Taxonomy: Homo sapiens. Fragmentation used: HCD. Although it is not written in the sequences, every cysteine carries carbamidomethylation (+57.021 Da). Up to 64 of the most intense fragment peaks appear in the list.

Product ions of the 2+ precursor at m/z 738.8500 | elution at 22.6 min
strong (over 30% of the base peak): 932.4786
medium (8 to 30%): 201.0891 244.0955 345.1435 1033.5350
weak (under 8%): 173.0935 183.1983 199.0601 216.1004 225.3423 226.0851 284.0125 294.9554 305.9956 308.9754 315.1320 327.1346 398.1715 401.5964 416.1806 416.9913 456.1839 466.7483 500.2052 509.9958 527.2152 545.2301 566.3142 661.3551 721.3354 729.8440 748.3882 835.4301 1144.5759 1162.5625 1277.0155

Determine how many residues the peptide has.
Peptide length = 14 residues.

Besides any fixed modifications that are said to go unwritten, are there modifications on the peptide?
No, there is none to report.

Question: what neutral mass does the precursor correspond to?
1475.685 Da [(m/z − 1.00728) × 2].

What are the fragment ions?
661.3551 = y(6)+, 748.3882 = y(7)+, 835.4301 = y(8)+, 932.4786 = y(9)+, 466.7483 = y(9)++, 1033.5350 = y(10)+, 1162.5625 = y(11)+, 201.0891 = b(2)+, 315.1320 = b(3)+, 545.2301 = b(5)+, 1144.5759 = y(11)-H2O+, 527.2152 = b(5)-H2O+, 173.0935 = a(2)+, 729.8440 = prec-H2O++, 216.1004 = int NT, 226.0851 = int EN-H2O, 244.0955 = int EN, 327.1346 = int NET-H2O, 345.1435 = int NET

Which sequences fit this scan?
AENETPSSGNTELK 0.99

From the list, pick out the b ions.
b2, b3 and b5.

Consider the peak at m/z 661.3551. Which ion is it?
m/z 661.3551: y(6)+, the last 6 residues (GNTELK), charge 1+.